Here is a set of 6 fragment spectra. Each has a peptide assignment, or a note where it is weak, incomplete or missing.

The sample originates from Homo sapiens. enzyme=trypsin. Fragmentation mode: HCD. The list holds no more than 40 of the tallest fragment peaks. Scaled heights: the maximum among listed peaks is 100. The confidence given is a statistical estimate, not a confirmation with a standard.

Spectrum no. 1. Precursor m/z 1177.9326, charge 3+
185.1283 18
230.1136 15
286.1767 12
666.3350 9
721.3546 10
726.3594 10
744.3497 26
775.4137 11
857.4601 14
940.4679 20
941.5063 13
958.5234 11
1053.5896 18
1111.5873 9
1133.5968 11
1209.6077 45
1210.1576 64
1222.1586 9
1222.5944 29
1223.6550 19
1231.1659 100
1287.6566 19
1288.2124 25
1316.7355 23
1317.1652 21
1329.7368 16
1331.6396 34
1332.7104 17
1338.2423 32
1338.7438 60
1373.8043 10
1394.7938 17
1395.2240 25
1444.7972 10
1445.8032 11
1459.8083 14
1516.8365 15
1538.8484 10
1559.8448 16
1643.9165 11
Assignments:
m/z 1331.6396: y_14
m/z 666.3350: y_14 2+
m/z 1287.6566: y_25 2+
m/z 185.1283: b_2 +LA
m/z 286.1767: b_3 +T
m/z 744.3497: b_7
m/z 1222.5944: y_24-NH3 2+
m/z 940.4679: b_9-H2O
First choice: LATQSNEITIPVTFESRAQ[Deamidated]LGGPEAAKSDETAAK
Estimated confidence: about even
Competing matches: LATQSNEITIPVTFESRAQLGGPEAAKSDETAAK as its M+1 isotope - less likely
The 1 Da shift has two readings: isotope or deamidation.

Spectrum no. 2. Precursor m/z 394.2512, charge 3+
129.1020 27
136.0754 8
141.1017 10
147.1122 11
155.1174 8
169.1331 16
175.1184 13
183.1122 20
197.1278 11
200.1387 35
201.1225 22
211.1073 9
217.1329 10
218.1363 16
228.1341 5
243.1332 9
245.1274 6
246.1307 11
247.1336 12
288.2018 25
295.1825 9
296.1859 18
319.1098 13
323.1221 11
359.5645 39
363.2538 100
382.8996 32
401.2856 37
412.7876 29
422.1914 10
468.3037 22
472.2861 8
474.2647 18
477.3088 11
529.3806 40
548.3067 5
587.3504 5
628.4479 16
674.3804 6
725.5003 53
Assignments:
m/z 175.1184: y_1 +R
m/z 288.2018: y_2 +I
m/z 401.2856: y_3 +I
m/z 529.3806: y_4 +K
m/z 628.4479: y_5 +V
m/z 725.5003: y_6 +P
m/z 363.2538: y_6 2+
m/z 412.7876: y_7 2+ +V
m/z 477.3088: y_8 2+ +E
m/z 228.1341: b_2 +NL
m/z 468.3037: y_8-H2O 2+
m/z 211.1073: b_2-NH3
m/z 200.1387: a_2
m/z 169.1331: int. VP-CO
m/z 197.1278: int. VP
m/z 243.1332: int. LE
First choice: NLEVPVKIIR
Estimated confidence: almost certain
Order not fixed by the main ion series: N1-L2

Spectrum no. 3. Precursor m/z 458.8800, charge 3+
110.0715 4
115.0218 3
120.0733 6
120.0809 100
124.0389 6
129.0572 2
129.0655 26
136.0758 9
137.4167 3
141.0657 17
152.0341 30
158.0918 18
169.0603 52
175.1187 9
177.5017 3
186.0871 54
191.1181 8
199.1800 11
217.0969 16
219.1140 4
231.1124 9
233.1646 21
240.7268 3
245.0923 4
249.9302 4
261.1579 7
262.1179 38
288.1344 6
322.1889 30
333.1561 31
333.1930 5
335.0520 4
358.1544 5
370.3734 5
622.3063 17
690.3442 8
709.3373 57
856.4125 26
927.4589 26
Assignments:
m/z 175.1187: y_1 +R
m/z 322.1889: y_2 +F
m/z 622.3063: y_4 +YH
m/z 709.3373: y_5 +S
m/z 856.4125: y_6 +F
m/z 927.4589: y_7 +A
m/z 186.0871: b_2 +GQ
m/z 333.1561: b_3 +F
m/z 169.0603: b_2-NH3
m/z 158.0918: a_2
m/z 191.1181: int. AF-CO
m/z 219.1140: int. AF
m/z 110.0715: Imm-H
m/z 120.0809: Imm-F
m/z 136.0758: Imm-Y
First choice: GQFN[Deamidated]AFSYHFR
Estimated confidence: highly likely
Competing matches: GQFNAFSYHFR as its M+1 isotope - less likely
The 1 Da shift has two readings: isotope or deamidation.
Order not fixed by the main ion series: G1-Q2, Y8-H9

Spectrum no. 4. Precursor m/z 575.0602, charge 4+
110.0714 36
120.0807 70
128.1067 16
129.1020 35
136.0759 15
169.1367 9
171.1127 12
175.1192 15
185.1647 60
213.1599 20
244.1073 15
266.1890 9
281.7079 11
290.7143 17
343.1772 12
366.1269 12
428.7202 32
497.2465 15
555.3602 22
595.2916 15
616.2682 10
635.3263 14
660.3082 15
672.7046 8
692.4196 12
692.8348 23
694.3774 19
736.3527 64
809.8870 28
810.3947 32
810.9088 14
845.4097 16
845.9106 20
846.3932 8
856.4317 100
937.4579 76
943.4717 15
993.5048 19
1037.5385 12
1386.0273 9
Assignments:
m/z 175.1192: y_1 +R
m/z 660.3082: y_5
m/z 856.4317: y_7 +PV
m/z 428.7202: y_7 2+
m/z 993.5048: y_8 +H
m/z 497.2465: y_8 2+
m/z 635.3263: y_10 2+ +YI
m/z 692.8348: y_11 2+ +D
m/z 736.3527: y_12 2+ +S
m/z 809.8870: y_13 2+ +F
m/z 845.4097: y_14 2+ +A
m/z 943.4717: y_16 2+ +PV
m/z 266.1890: b_2-H2O
m/z 128.1067: a_1
m/z 171.1127: int. VA
m/z 366.1269: int. SDY
m/z 110.0714: Imm-H
m/z 120.0807: Imm-F
m/z 136.0759: Imm-Y
m/z 810.3947: y_13 2+ M+1
m/z 845.9106: y_14 2+ M+1
First choice: [Acetyl]-LKKPVAFSDYIHPVC[Carbamidomethyl]LPDR
Estimated confidence: almost certain
Order not fixed by the main ion series: L1-K3, P4-V5, Y10-I11, P13-V14, C15-D18

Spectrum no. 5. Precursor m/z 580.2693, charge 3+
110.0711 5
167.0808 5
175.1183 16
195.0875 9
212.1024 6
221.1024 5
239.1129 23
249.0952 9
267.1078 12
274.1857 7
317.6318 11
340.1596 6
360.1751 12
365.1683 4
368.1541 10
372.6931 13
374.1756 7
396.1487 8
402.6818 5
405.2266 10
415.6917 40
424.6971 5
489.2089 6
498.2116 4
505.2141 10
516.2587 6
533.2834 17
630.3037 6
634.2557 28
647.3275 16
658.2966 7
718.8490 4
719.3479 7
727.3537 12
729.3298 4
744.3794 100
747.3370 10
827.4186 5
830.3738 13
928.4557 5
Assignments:
m/z 175.1183: y_1 +R
m/z 274.1857: y_2 +V
m/z 405.2266: y_3 +M
m/z 533.2834: y_4 +Q
m/z 647.3275: y_5 +N
m/z 744.3794: y_6 +P
m/z 372.6931: y_6 2+
m/z 239.1129: b_2 +TH
m/z 368.1541: b_3 +E
m/z 505.2141: b_4 +H
m/z 634.2557: b_5 +E
m/z 317.6318: b_5 2+
m/z 747.3370: b_6 +I
m/z 374.1756: b_6 2+
m/z 424.6971: b_7 2+ +T
m/z 498.2116: b_8 2+ +M[Oxidation]
m/z 516.2587: y_4-NH3
m/z 630.3037: y_5-NH3
m/z 727.3537: y_6-NH3
m/z 827.4186: y_7-CH4SO
m/z 221.1024: b_2-H2O
m/z 729.3298: b_6-H2O
m/z 365.1683: b_6-H2O 2+
m/z 830.3738: b_7-H2O
m/z 415.6917: b_7-H2O 2+
m/z 489.2089: b_8-H2O 2+
m/z 340.1596: a_3
m/z 719.3479: a_6
m/z 212.1024: int. PN
m/z 249.0952: int. HE-H2O
m/z 267.1078: int. HE
m/z 396.1487: int. EHE
m/z 110.0711: Imm-H
First choice: THEHEITM[Oxidation]PNQMVR
Estimated confidence: almost certain
Order not fixed by the main ion series: T1-H2

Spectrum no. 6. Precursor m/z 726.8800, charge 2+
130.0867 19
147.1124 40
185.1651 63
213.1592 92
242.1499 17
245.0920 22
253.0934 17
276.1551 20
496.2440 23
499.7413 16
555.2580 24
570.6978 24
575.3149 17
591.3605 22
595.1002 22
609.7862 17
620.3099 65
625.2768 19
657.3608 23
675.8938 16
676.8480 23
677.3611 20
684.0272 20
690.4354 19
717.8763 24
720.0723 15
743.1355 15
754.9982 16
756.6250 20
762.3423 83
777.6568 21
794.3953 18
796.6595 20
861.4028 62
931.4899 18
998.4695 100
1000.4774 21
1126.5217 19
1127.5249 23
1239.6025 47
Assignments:
m/z 147.1124: y_1 +K
m/z 276.1551: y_2 +E
m/z 496.2440: y_4 +GY
m/z 625.2768: y_5 +E
m/z 762.3423: y_6 +H
m/z 861.4028: y_7 +V
m/z 998.4695: y_8 +H
m/z 499.7413: y_8 2+
m/z 1126.5217: y_9 +Q
m/z 1239.6025: y_10 +L
m/z 620.3099: y_10 2+
m/z 676.8480: y_11 2+ +L
m/z 213.1592: b_2 +VL
m/z 591.3605: b_5 +LQH
m/z 690.4354: b_6 +V
m/z 130.0867: y_1-NH3
m/z 555.2580: y_9-NH3 2+
m/z 185.1651: a_2
m/z 717.8763: p-NH3 2+
m/z 242.1499: int. LQ
m/z 1127.5249: y_9 M+1
First choice: VLLQHVHEGYEK as its M+1 isotope
Estimated confidence: highly likely
Order not fixed by the main ion series: G9-Y10